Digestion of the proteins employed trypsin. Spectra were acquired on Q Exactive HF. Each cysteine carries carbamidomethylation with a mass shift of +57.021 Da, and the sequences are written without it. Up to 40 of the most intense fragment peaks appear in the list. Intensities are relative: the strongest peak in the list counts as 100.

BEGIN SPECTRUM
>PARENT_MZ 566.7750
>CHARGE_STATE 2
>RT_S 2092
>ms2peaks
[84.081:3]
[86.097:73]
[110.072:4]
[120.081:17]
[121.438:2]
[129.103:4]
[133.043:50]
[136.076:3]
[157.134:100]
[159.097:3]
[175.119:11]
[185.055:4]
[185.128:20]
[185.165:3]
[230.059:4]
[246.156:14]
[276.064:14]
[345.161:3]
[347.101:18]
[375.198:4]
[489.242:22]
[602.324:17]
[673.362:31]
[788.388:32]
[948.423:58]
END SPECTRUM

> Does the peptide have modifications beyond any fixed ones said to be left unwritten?
No modification to report.

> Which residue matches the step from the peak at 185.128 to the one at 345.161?
Between the peaks lies a gap of 160.033, matching cysteine (C) with carbamidomethylation, for which the residue mass is 160.031.

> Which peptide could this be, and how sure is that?
1) AICDALNEAR, 99%

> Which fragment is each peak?
- immonium L/I, 86.097
- immonium C(cam), 133.043
- a2, 157.134
- y1, 175.119
- b2, 185.128
- y2, 246.156
- internal CD, 276.064
- b3, 345.161
- internal CDA, 347.101
- y3, 375.198
- y4, 489.242
- y5, 602.324
- y6, 673.362
- y7, 788.388
- y8, 948.423

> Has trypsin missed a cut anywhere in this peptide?
Missed sites: 0.

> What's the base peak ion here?
Peak at m/z 157.134, assigned a2: the first 2 residues (AI), charge 1+, minus CO.

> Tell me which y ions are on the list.
y1, y2, y3, y4, y5, y6, y7 and y8.

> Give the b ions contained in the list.
b2 and b3.